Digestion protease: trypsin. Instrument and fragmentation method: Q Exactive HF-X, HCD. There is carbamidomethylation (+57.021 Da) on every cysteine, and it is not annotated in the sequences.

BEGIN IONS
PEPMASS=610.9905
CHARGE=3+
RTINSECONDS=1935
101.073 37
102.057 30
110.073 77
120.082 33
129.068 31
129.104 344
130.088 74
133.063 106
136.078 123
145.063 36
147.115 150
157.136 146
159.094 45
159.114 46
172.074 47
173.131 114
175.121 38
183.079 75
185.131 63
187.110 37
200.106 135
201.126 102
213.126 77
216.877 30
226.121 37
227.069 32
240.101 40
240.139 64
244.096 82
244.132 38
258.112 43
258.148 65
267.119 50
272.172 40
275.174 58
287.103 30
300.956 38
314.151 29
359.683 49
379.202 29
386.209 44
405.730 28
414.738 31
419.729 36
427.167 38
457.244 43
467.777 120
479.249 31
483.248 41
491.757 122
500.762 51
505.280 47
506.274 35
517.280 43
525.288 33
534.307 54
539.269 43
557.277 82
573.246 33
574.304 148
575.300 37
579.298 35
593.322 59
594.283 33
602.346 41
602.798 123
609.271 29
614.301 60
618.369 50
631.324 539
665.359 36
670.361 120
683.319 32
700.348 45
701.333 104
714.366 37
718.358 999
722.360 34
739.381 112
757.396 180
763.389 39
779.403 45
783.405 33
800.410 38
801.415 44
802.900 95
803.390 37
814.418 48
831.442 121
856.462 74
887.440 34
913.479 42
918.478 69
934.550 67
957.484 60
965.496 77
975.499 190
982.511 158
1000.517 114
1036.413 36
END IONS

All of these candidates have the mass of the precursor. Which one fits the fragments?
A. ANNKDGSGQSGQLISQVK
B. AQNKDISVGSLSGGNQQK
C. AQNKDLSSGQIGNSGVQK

B: AQNKDISVGSLSGGNQQK. b and y ion matches: 1 for A, 21 for B and 8 for C.

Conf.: confident, 99%
Peak labels:
immonium Q	101.073
y1-H2O	129.104
y1-NH3	130.088
GS internal	145.063
y1	147.115
SV-CO internal	159.114
GN internal	172.074
IS-CO internal	173.131
b2-NH3	183.079
SV internal	187.110
b2	200.106
IS internal	201.126
KD internal	244.132
y2-NH3	258.148
y2	275.174
b3	314.151
y7^2+	359.683
b7^2+	379.202
y3-NH3	386.209
b8-H2O^2+	419.729
b9^2+	457.244
y10-H2O^2+	479.249
b10-H2O^2+	491.757
b10^2+	500.762
y4	517.280
b5-H2O	539.269
b5	557.277
y5	574.304
y6-NH3	614.301
y6	631.324
b6	670.361
y7-H2O	700.348
y7-NH3	701.333
y7	718.358
b7-H2O	739.381
b7	757.396
y8-NH3	814.418
y8	831.442
b8	856.462
b9	913.479
y9	918.478
y10-H2O	957.484
y10	975.499
b10-H2O	982.511
b10	1000.517